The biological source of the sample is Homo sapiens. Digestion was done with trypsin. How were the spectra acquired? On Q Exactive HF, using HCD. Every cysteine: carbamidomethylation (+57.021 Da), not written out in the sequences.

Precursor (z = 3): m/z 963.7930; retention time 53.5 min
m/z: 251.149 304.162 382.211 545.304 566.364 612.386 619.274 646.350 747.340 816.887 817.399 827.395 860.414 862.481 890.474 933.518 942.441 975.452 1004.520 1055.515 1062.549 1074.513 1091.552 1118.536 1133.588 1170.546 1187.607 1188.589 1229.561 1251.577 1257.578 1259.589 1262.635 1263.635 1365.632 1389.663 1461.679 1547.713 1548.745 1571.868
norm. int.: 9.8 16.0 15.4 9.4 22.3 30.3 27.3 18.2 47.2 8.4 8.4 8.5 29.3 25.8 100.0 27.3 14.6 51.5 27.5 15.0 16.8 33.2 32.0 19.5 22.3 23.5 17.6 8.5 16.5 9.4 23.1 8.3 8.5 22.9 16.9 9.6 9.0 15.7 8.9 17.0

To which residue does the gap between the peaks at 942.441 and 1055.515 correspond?
Here the gap is 113.074, a match for leucine or isoleucine (L/I) with its residue mass of 113.084.

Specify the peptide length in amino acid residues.
Length: 25 residues.

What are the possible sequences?
SLTTECHLLDSPGLNCSNPFTQLER - very high, 99%

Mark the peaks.
304.162 y(2); 545.304 y(4); 646.350 y(5); 890.474 y(7); 1004.520 y(8); 1091.552 y(9); 1251.577 y(10); 1365.632 y(11); 816.887 y(14)++; 860.414 y(15)++; 942.441 b(8); 1055.515 b(9); 1170.546 b(10); 1257.578 b(11); 1074.513 y(9)-NH3; 1461.679 y(12)-NH3; 251.149 int(HL); 382.211 int(PGLN)

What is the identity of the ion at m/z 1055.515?
For m/z 1055.515, the assignment is b(9): the first 9 residues (SLTTECHLL), charge 1+.

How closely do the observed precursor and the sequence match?
Expected m/z 963.7884; deviation +4.8 ppm.